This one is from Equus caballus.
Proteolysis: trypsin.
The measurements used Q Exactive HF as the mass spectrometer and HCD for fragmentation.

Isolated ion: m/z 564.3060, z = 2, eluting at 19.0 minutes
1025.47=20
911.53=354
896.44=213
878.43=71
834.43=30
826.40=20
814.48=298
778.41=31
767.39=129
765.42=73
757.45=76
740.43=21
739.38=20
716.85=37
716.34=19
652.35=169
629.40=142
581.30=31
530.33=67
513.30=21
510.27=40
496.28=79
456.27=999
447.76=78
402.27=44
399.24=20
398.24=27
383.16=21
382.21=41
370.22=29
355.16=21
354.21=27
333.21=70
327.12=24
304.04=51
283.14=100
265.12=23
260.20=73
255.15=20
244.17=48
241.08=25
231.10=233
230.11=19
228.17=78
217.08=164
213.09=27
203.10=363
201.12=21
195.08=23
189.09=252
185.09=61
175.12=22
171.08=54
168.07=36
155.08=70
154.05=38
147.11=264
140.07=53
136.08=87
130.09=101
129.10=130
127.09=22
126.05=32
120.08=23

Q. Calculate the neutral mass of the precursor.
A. By the relation M = (m/z − 1.00728) × 2, M is 1126.597 Da.

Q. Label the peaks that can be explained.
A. 147.11 -> y1, 260.20 -> y2, 402.27 -> y4, 530.33 -> y5, 629.40 -> y6, 757.45 -> y7, 814.48 -> y8, 911.53 -> y9, 456.27 -> y9²⁺, 217.08 -> b2, 129.10 -> y1-H2O, 130.09 -> y1-NH3, 513.30 -> y5-NH3, 740.43 -> y7-NH3, 447.76 -> y9-NH3²⁺, 189.09 -> a2, 127.09 -> internal PG-CO, 155.08 -> internal PG, 283.14 -> internal PGQ, 382.21 -> internal PGQV, 510.27 -> internal PGQVQ, 581.30 -> internal PGQVQA

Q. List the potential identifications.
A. SEPGQVQAAIK [very strong, 99%]
Likely interfering peptide: TEEDGVYSVK (2+, m/z 563.77): 231.10 -> b2, 333.21 -> y3, 496.28 -> y4, 767.39 -> y7, 896.44 -> y8, 1025.47 -> y9